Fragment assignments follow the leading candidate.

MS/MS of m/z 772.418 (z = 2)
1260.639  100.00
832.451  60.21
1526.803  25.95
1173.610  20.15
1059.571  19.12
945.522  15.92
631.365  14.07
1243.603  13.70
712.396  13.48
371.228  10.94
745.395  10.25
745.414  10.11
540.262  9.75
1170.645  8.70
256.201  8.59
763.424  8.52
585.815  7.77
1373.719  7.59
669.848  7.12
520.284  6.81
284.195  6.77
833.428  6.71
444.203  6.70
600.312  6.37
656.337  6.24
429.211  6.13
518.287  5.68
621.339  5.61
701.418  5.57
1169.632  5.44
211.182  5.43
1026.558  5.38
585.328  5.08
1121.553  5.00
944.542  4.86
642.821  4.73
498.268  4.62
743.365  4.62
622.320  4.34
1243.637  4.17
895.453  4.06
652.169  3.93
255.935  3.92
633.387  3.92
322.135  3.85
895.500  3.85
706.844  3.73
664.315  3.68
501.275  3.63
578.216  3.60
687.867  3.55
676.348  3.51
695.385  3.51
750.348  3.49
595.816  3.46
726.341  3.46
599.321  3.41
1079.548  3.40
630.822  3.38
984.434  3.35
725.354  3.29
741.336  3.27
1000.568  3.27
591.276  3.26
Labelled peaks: [(1260.639, "y11+"), (832.451, "y7+"), (1173.610, "y10+"), (1059.571, "y9+"), (945.522, "y8+"), (631.365, "y5+"), (1243.603, "y11-NH3+"), (712.396, "b6+"), (371.228, "b3+"), (745.414, "y6+"), (256.201, "a2+"), (763.424, "precursor-H2O++"), (1373.719, "y12+"), (284.195, "b2+"), (429.211, "int(ISNN)"), (518.287, "y4+"), (1026.558, "b9+"), (622.320, "y11-NH3++"), (895.453, "b8-H2O+"), (695.385, "b6-NH3+"), (599.321, "b5+"), (630.822, "y11++")]
Proposed peptides: {"[+57.0215]-IISNNLSNIEELK": 0.85}
Modified residues: carbamidomethylation on the N-terminus
Formula: C66H114N18O24
Calculated mass: 1542.8253 Da
Intensity explained: 60%
Cleavages seen: 9 of 12
Taxon: Mus musculus
Measured neutral mass: 1542.821 Da
Residues whose order the peaks leave open: E10-K13

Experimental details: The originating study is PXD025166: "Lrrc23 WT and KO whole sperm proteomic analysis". The biological source of the sample is Mus musculus. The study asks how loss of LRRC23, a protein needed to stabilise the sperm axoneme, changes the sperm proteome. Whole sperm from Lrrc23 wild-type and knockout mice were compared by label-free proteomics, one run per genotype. The sample: material: sperm; genotype: wild type; extract: urea lysate, trypsin digest. For digestion, trypsin was used. Data acquired on timsTOF Pro.